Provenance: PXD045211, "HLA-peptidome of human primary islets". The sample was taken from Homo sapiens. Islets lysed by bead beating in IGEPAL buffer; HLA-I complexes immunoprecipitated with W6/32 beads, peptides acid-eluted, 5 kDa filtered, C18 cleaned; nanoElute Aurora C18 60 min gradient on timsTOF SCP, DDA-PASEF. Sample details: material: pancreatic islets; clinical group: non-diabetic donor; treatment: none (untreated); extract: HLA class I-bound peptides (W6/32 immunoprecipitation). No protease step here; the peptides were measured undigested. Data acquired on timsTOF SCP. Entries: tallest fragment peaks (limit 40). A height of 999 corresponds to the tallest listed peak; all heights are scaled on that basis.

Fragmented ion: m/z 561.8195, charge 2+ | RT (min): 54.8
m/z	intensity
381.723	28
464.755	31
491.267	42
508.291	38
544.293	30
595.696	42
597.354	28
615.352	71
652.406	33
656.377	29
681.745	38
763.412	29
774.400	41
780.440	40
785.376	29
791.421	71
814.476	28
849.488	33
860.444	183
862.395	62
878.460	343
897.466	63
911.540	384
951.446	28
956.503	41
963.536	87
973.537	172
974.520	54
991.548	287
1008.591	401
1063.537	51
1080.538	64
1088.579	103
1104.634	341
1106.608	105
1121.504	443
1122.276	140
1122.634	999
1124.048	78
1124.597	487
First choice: NPPKAPWSLL - 0.99
Modifications: none; Elemental formula: C54H83N13O13; Calculated mass: 1121.6233 Da; Intensity explained: 57%; Protein's organism: Homo sapiens; Neutral mass: 1121.624 Da; Order not fixed by the main ion series: K4-A5, P6-W7
Fragment ions: 491.267: b5-NH3, 508.291: b5, 615.352: y5, 774.400: b7-NH3, 791.421: b7, 814.476: y7, 860.444: b8-H2O, 878.460: b8, 911.540: y8, 963.536: a9, 973.537: b9-H2O, 974.520: b9-NH3, 991.548: b9, 1008.591: y9, 1122.634: prec